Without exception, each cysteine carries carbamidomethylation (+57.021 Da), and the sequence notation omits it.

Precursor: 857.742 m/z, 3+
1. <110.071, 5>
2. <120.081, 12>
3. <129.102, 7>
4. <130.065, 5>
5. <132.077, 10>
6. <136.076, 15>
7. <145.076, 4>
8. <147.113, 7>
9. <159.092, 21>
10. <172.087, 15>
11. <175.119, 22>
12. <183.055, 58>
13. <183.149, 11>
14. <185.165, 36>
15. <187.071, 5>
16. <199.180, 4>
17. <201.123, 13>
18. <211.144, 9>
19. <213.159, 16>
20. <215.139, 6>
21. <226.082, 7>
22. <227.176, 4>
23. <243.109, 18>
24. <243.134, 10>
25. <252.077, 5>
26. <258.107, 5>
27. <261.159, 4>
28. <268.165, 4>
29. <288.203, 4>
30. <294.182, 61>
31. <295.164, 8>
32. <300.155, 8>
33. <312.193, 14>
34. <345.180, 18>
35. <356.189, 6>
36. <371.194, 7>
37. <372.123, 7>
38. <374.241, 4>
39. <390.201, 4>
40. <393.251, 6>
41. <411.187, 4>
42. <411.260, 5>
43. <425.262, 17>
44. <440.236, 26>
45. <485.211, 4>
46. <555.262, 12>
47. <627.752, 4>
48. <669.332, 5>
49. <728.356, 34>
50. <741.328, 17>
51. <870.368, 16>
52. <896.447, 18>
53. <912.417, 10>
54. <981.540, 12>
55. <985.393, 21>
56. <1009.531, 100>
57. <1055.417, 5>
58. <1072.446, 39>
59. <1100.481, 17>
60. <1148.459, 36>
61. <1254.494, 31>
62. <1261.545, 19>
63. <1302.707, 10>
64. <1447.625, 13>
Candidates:
  LVNQLDALEQWLYDEGEDQHR [0.99]
Modified residues: none
Calculated monoisotopic mass: 2570.2037 Da
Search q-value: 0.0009
Measured neutral mass: 2570.204 Da
Fragment matches:
1148.459  y9+
185.165  a2+
440.236  y3+
175.119  y1+
985.393  y8+
159.092  immonium W
1261.545  y10+
741.328  y6+
870.368  y7+
213.159  b2+
136.076  immonium Y
1447.625  y11+
555.262  y4+
300.155  internal-LDA
371.194  internal-LEQ
110.071  immonium H

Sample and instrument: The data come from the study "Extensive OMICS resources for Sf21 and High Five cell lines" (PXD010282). The study covers Spodoptera frugiperda and Trichoplusia ni. Recorded for this sample: strain: Sf21; material: cells; extract: tryptic peptides, high pH reversed-phase prefractionated; method: MaxQuant Andromeda peak list, HCD FTMS. The sample was digested using trypsin. Note that fragments of known charge are reported as if singly charged.